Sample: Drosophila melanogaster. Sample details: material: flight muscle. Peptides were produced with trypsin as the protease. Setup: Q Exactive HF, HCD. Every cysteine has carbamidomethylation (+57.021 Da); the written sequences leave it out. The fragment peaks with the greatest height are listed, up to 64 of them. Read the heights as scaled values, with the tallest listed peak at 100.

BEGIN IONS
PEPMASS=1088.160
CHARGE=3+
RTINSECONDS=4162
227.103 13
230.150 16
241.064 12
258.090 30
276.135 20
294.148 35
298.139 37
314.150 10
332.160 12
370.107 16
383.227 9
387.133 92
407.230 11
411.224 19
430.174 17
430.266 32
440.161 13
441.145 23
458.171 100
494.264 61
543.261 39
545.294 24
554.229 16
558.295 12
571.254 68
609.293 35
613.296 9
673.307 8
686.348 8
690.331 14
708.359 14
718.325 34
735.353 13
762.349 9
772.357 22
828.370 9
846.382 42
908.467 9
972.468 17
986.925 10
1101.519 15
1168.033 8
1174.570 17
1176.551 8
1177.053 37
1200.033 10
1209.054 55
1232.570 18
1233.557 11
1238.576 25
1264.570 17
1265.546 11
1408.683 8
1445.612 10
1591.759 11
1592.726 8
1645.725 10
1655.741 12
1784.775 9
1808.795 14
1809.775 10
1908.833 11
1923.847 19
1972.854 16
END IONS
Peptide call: CPEALFQPSFLGMESCGIHETVYN[+0.9840]SIM[+15.9949]K
Confidence: 99%
Modified residues: deamidation on N24 and oxidation on M27
Theoretical neutral mass: 3261.4491 Da
Cleavages seen: 18 of 27
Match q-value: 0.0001
Protein: Actin, indirect flight muscle (Act88F, P83967)
Observed mass: 3261.458 Da
Peak annotations: y2 294.148; y3 407.230; y4 494.264; y5 609.293; y6 772.357; y8 972.468; y9 1101.519; y10 1238.576; y12 1408.683; y14 1655.741; y14++ 828.370; y15 1784.775; y17 1972.854; y17++ 986.925; y21++ 1209.054; b2 258.090; b3 387.133; b4 458.171; b5 571.254; b6 718.325; b7 846.382; y2-CH4SO 230.150; y2-H2O 276.135; y4-CH4SO 430.266; y5-CH4SO 545.294; y6-CH4SO 708.359; y8-CH4SO 908.467; y10-CH4SO 1174.570; y21-CH4SO++ 1177.053; y21-H2O++ 1200.033; y22-NH3++ 1264.570; b4-H2O 440.161; a4 430.174; a5 543.261; a6 690.331; internal-PE 227.103; internal-PEA 298.139; internal-PSF-H2O 314.150; internal-PSF 332.160; internal-PEAL 411.224; internal-PEALF 558.295; internal-PEALFQ 686.348